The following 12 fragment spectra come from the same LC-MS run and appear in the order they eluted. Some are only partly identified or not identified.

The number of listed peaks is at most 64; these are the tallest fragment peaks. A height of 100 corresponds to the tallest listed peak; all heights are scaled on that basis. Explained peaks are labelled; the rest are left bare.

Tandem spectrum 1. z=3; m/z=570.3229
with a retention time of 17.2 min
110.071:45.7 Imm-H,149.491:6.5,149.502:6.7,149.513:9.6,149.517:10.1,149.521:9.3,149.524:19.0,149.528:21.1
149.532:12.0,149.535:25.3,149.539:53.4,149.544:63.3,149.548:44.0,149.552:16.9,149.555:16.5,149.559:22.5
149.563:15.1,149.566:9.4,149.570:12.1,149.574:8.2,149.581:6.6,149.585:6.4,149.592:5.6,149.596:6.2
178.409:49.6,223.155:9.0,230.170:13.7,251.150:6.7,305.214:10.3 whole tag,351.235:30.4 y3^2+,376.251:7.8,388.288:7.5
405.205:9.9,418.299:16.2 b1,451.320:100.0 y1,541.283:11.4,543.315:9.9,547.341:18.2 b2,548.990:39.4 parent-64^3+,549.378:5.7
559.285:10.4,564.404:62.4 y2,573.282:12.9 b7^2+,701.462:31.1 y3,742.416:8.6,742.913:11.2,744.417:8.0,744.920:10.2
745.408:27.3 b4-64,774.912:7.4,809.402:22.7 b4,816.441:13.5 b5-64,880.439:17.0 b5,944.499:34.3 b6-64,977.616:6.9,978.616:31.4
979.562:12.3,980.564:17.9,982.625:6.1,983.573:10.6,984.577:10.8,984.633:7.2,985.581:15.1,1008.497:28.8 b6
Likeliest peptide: (+304.21)-LEM(+15.99)DAQHIK(+304.21) (99%)
Modifications: a TMTpro tag on the N-terminus, oxidation on M3 and a TMTpro tag on K9 | Formula: C62[13C]14H127N15[15N]4O22S | Observed mass: 1707.947 Da

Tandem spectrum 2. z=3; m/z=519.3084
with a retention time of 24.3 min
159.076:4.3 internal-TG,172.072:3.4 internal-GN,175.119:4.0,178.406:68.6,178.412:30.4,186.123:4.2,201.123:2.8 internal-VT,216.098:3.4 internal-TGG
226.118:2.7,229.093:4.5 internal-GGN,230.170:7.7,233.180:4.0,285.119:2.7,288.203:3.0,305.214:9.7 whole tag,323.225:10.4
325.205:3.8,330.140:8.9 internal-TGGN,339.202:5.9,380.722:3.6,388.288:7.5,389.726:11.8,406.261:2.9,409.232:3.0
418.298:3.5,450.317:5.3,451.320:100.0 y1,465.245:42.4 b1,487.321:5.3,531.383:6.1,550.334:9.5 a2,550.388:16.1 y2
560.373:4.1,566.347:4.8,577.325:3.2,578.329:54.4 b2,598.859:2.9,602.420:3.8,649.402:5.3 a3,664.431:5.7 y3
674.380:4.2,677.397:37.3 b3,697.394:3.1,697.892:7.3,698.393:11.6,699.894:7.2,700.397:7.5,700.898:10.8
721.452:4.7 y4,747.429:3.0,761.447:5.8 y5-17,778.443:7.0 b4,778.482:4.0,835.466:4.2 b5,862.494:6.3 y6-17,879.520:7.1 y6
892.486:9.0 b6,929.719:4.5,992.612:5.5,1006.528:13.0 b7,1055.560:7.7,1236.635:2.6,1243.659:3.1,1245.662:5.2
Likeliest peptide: (+304.21)-C(+57.02)LVTGGNVK(+304.21) (99%)
Modifications: a TMTpro tag on the N-terminus, carbamidomethylation on C1 and a TMTpro tag on K9 | Formula: C55[13C]14H120N14[15N]4O19S | Observed mass: 1554.903 Da

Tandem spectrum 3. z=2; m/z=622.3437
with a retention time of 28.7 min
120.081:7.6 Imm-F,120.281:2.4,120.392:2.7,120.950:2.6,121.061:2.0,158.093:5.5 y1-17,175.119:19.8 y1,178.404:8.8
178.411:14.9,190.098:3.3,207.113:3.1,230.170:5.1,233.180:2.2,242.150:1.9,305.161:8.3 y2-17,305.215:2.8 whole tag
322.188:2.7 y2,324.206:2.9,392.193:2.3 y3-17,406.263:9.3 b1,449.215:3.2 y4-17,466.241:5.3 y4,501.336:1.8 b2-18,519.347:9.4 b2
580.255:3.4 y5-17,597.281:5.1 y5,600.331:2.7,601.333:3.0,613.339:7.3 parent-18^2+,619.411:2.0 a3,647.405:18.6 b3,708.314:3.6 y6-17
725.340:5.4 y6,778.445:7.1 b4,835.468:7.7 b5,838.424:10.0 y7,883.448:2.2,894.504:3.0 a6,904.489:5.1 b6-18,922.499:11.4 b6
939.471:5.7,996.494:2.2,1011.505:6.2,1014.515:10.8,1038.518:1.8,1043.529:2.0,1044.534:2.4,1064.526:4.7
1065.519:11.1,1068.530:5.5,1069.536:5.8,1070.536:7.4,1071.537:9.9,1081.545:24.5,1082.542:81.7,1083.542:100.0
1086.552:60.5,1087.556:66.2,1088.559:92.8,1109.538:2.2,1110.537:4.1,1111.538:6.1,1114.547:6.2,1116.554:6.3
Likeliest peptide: (+304.21)-TIQMGSFR (99%)
Modifications: a TMTpro tag on the N-terminus | Formula: C48[13C]7H91N13[15N]2O15S | Observed mass: 1242.673 Da

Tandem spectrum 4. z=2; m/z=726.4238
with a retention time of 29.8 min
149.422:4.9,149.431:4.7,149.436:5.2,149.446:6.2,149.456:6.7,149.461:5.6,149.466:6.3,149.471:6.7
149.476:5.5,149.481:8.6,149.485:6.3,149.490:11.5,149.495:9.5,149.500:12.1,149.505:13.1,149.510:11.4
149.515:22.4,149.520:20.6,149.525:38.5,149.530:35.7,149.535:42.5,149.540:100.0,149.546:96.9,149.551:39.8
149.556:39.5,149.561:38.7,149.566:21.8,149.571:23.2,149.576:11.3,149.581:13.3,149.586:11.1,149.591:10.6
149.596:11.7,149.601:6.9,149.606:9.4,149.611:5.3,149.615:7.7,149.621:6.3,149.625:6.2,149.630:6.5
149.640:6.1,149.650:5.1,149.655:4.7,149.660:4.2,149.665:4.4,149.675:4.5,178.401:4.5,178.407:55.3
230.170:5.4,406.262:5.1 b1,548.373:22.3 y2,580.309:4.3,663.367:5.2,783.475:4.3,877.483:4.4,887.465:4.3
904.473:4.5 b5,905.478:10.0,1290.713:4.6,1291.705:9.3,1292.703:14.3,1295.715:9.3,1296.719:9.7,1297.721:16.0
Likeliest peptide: (+304.21)-TYTSFPK(+304.21) (75%)
Observed mass: 1450.833 Da

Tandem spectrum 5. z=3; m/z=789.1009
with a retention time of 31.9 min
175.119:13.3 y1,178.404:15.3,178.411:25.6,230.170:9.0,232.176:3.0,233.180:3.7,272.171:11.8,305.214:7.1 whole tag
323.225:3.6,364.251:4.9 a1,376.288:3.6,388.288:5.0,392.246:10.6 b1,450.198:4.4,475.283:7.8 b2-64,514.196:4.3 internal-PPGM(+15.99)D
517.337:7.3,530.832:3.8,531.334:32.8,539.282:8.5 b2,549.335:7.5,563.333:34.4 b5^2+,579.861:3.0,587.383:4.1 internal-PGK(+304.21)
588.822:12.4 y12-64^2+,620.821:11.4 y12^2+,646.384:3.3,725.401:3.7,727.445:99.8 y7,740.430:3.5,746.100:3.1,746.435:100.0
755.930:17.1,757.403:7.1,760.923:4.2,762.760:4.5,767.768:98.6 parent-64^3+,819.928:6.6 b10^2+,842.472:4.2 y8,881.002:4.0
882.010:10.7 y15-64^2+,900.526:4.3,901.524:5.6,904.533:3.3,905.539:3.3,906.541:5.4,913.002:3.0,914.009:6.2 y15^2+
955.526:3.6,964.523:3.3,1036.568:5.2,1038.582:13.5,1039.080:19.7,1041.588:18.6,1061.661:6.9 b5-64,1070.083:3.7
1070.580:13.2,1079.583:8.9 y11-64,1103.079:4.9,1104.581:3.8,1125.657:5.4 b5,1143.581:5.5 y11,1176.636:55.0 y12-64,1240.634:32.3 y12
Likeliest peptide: (+304.21)-SM(+15.99)PGK(+304.21)PPGM(+15.99)DPIASALR (90%)
Modifications: a TMTpro tag on the N-terminus, oxidation on M2, a TMTpro tag on K5 and oxidation on M9 | Formula: C90[13C]14H175N23[15N]4O30S2 | Observed mass: 2364.281 Da

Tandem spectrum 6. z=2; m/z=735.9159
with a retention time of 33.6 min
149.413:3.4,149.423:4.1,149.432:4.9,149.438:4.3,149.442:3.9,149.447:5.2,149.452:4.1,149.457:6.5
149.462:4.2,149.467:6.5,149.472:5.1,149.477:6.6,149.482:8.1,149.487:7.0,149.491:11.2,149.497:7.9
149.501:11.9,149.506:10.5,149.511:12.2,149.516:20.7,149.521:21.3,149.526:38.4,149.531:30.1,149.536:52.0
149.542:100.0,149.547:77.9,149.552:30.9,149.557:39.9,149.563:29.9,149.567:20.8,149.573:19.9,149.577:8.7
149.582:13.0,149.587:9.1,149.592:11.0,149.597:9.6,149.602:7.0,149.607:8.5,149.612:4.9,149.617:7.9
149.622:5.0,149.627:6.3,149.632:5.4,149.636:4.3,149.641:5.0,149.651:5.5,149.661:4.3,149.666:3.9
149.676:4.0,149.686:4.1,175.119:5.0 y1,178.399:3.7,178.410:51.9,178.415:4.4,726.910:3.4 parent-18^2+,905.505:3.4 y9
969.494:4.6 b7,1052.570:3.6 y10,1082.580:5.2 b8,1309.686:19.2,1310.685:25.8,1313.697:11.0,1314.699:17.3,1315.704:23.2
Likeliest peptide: (+304.21)-NFTGSSALLTR (90%)
Modifications: a TMTpro tag on the N-terminus | Formula: C58[13C]7H108N16[15N]2O20 | Observed mass: 1469.817 Da

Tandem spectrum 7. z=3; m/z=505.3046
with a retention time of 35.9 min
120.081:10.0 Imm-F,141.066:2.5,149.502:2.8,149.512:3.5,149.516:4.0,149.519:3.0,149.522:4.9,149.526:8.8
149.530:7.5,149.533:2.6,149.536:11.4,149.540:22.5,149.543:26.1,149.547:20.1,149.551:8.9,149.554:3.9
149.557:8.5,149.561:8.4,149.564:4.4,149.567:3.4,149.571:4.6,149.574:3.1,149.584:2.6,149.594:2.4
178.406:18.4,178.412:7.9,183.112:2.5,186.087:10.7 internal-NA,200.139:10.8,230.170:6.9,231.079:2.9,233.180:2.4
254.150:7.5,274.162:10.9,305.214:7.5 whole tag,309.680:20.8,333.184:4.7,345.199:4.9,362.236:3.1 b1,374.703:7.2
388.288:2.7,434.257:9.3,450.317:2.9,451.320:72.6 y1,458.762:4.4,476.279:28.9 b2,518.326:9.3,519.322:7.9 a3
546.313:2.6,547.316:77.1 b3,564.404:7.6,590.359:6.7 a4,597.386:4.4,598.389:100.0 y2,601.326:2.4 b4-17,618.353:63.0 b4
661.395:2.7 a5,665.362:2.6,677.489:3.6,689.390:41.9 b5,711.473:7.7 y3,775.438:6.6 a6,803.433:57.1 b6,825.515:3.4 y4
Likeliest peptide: (+304.21)-GNAAANIFK(+304.21) (99%)
Modifications: a TMTpro tag on the N-terminus and a TMTpro tag on K9 | Formula: C56[13C]14H114N14[15N]4O18 | Observed mass: 1512.892 Da

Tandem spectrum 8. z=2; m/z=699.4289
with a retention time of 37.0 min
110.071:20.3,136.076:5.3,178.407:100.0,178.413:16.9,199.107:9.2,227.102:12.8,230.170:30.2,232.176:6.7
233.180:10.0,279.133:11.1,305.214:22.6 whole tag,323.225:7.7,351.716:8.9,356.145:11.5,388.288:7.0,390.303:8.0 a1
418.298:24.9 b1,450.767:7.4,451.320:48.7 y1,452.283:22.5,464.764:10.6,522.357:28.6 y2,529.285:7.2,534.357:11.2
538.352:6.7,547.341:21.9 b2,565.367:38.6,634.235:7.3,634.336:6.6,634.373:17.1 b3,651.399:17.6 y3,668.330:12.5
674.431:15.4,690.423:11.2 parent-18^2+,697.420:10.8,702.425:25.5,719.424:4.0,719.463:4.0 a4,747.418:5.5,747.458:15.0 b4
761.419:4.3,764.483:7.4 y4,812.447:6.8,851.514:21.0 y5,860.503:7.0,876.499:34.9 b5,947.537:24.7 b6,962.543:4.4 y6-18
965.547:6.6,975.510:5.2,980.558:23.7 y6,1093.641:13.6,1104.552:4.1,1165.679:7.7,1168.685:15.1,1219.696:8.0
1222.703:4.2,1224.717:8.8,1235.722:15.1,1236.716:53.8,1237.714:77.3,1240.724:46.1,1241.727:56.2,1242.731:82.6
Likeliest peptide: (+304.21)-LESLEAK(+304.21) (99%)
Modifications: a TMTpro tag on the N-terminus and a TMTpro tag on K7 | Formula: C50[13C]14H110N10[15N]4O19 | Observed mass: 1396.843 Da

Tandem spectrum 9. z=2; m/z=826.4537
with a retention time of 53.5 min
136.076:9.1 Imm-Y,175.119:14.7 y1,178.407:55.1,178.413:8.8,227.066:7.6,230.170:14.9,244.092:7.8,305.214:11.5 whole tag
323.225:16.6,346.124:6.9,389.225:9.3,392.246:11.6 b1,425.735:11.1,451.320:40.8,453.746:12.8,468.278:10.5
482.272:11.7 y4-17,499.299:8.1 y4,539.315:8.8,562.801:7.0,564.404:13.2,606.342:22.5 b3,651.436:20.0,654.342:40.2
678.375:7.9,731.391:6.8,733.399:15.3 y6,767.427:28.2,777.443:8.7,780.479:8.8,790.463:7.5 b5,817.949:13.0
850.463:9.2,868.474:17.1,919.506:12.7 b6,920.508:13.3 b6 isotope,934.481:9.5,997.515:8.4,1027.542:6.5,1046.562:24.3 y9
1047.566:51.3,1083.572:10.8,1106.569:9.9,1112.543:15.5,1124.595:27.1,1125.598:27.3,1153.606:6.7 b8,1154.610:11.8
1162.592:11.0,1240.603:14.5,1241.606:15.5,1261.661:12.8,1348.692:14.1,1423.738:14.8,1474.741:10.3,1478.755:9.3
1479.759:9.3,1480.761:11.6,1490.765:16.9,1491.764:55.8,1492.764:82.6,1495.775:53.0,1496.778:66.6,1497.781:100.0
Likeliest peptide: (+304.21)-SVDLAEYAPNLR (90%)
Modifications: a TMTpro tag on the N-terminus | Formula: C67[13C]7H119N17[15N]2O23 | Observed mass: 1650.893 Da

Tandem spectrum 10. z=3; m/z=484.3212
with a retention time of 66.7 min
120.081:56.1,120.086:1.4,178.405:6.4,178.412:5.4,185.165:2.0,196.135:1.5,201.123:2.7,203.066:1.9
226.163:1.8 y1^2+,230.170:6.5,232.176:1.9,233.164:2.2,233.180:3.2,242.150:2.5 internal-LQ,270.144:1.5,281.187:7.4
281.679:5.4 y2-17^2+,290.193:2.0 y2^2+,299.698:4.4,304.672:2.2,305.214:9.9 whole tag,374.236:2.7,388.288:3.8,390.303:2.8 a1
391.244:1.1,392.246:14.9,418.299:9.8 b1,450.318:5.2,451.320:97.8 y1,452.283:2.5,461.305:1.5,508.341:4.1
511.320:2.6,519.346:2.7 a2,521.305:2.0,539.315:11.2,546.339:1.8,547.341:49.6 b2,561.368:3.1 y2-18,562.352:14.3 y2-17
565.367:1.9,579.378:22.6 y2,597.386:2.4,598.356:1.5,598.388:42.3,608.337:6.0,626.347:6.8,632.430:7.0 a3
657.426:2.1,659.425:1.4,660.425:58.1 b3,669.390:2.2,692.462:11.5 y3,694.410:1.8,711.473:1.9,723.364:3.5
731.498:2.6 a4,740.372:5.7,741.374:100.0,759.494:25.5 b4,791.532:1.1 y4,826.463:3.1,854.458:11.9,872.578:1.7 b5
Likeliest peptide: (+304.21)-LEIVLQK(+304.21) (85%) / (+304.21)-IEIVLQK(+304.21) (10%)
I/L variants: identical fragment masses.
Modifications: a TMTpro tag on the N-terminus and a TMTpro tag on K7 | Formula: C55[13C]14H121N11[15N]4O17 | Observed mass: 1449.942 Da

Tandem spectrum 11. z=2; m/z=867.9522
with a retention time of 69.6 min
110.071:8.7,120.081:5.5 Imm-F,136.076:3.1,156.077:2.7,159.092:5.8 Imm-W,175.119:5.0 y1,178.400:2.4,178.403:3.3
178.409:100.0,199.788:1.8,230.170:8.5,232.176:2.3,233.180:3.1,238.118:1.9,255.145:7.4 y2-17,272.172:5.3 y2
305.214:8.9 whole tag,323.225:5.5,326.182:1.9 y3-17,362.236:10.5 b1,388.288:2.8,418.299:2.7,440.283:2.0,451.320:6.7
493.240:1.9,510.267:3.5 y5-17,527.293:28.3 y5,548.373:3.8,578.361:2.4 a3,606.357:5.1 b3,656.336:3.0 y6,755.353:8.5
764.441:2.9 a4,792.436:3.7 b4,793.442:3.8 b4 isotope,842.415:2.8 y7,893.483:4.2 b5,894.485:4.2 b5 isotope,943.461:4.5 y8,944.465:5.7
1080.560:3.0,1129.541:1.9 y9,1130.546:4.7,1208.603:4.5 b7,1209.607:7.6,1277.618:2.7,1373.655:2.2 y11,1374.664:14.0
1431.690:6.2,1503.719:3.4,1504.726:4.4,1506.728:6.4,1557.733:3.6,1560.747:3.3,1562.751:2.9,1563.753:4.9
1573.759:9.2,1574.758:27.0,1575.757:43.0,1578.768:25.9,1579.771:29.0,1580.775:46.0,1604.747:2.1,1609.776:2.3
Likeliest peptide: (+304.21)-GPFWTWEPSAPR (99%)
Modifications: a TMTpro tag on the N-terminus | Formula: C77[13C]7H116N18[15N]2O20 | Observed mass: 1733.890 Da

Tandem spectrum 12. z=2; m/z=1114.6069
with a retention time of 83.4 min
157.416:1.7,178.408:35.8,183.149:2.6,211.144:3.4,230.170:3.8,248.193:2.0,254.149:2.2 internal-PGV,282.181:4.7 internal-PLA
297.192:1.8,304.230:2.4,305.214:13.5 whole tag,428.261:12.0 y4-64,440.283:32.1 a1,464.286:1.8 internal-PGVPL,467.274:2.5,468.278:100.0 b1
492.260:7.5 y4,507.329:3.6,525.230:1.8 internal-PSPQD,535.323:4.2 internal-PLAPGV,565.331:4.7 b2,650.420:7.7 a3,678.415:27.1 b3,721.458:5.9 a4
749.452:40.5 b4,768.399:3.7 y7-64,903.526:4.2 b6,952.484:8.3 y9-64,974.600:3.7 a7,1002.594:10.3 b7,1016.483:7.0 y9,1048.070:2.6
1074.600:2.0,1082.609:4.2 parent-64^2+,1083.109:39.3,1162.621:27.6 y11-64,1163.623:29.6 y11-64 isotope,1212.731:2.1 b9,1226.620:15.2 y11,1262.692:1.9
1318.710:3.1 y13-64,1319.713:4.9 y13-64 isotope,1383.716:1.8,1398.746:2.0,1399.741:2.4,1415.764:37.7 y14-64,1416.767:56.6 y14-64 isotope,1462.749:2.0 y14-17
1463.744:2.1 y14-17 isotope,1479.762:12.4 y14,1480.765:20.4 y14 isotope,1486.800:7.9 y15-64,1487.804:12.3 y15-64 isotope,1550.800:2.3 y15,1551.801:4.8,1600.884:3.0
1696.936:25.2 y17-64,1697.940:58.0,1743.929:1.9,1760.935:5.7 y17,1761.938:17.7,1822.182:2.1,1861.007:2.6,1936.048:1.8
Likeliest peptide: (+304.21)-YPLAPGVPLPSPQDLM(+15.99)GR (90%)
Modifications: a TMTpro tag on the N-terminus and oxidation on M16 | Formula: C95[13C]7H163N23[15N]2O28S | Observed mass: 2227.199 Da

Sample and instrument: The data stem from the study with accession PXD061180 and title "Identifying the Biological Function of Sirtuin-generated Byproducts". This one is from Homo sapiens. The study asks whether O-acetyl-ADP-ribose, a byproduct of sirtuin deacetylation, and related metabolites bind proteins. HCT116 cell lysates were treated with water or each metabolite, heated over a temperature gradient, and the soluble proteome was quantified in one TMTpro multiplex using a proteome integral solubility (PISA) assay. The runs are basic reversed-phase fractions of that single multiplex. Recorded for this sample: strain: HCT116; material: cell lysate; extract: soluble fraction after 48-58 °C heat gradient; multiplexed treatments: water control, O-acetyl-ADP-ribose, ADP-ribose, nicotinamide, NAD, AMP (1 mM each). Digestion of the proteins employed trypsin. Mass spectrometer: Orbitrap Fusion Lumos. Fragmentation method: HCD.